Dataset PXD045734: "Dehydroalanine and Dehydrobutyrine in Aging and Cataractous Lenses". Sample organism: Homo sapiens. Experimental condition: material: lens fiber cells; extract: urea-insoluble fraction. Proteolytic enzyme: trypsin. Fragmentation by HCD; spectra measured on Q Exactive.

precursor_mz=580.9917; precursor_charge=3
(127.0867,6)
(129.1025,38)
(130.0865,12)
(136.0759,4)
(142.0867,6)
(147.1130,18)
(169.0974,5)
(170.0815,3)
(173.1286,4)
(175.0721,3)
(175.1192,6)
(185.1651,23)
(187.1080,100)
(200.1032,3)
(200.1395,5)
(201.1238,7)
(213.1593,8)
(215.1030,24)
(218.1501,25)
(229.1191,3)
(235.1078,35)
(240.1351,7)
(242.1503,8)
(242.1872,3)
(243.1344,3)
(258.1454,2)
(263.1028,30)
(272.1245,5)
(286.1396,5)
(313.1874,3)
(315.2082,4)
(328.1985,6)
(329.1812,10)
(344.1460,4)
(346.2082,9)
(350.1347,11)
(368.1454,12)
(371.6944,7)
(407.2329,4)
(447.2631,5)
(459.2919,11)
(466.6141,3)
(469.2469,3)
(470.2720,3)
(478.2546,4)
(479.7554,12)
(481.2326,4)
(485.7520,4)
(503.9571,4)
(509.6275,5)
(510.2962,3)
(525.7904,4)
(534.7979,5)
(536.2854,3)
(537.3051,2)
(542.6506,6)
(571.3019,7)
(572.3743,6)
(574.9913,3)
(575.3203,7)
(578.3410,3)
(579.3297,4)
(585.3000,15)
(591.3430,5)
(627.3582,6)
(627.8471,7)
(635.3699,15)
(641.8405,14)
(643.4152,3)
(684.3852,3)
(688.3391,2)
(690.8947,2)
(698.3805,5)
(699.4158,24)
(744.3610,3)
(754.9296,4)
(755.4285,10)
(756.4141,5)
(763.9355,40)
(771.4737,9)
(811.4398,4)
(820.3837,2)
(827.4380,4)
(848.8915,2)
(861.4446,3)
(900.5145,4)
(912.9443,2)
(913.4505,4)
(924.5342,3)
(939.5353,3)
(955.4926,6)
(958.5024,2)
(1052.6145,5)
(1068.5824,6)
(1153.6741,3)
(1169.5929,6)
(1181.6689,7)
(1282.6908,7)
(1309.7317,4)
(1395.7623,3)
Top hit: DVEKNRVEAGALLQAK (firm)
Formula: C74H129N23O25; Precursor error: +0.2 ppm; Bonds covered: 14 of 15; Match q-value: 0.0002; Protein: Phakinin (BFSP2, Q13515); Measured neutral mass: 1739.953 Da; Stretches of unproven order: A9-G10
Peaks accounted for: a2+ = 187.1080 | y14++ = 763.9355 | y1-H2O+ = 129.1025 | y2+ = 218.1501 | y13++ = 699.4158 | b2+ = 215.1030 | y1+ = 147.1130 | b11++ = 585.3000 | y12++ = 635.3699 | b12++ = 641.8405 | y1-NH3+ = 130.0865 | y4+ = 459.2919 | y3-NH3+ = 329.1812 | y14-NH3++ = 755.4285 | y8+ = 771.4737 | y3+ = 346.2082 | internal-LQ = 242.1503 | y2-NH3+ = 201.1238 | b6++ = 371.6944 | internal-EK-H2O = 240.1351 | prec-NH3+++ = 575.3203 | b11+ = 1169.5929 | y15+++ = 542.6506 | y5+ = 572.3743 | y3-H2O+ = 328.1985 | y2-H2O+ = 200.1395 | b13++ = 698.3805 | y14+++ = 509.6275 | y14-H2O++ = 754.9296 | y9+ = 900.5145 | b3+ = 344.1460 | b8++ = 485.7520 | internal-LQA = 313.1874 | prec-H2O+++ = 574.9913 | y6+ = 643.4152 | internal-QA = 200.1032 | y11++ = 578.3410 | b13+ = 1395.7623 | internal-VE = 229.1191 | y13+++ = 466.6141 | internal-EK = 258.1454